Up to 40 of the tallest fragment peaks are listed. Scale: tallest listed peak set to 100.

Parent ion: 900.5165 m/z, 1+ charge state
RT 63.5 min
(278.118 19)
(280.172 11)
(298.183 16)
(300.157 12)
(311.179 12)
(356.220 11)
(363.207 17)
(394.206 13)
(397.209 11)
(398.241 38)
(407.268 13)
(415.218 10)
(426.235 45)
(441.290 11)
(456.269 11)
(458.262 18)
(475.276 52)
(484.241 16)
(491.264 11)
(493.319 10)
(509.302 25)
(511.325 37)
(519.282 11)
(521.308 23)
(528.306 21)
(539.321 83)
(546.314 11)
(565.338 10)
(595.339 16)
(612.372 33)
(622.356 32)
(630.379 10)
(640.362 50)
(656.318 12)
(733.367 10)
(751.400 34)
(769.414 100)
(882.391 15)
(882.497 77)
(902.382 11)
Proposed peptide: KAPEITEL
Assignment confidence: 60%
Other candidates: GPLSALTEL (confidence 20%); QSLPLTEI (confidence 5%)
Labelled peaks (best match):
* 475.28 = y4
* 426.24 = b4
* 539.32 = b5
* 640.36 = b6
* 769.41 = b7
* 521.31 = b5-H2O
* 622.36 = b6-H2O
* 751.40 = b7-H2O
* 398.24 = a4
* 511.33 = a5
* 612.37 = a6
* 882.50 = p-H2O

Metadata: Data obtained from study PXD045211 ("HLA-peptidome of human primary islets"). This sample is of Homo sapiens origin. The study asks how interferon-alpha changes the HLA class I peptide repertoire presented by pancreatic beta cells, relevant to type 1 diabetes. This dataset holds the validation arm: HLA-I-bound peptides eluted from untreated primary human islet preparations from two non-diabetic donors, each injected twice. Sample details: material: pancreatic islets; clinical group: non-diabetic donor; treatment: none (untreated); extract: HLA class I-bound peptides (W6/32 immunoprecipitation). The samples were not digested with a protease. The instrument in this experiment was timsTOF SCP.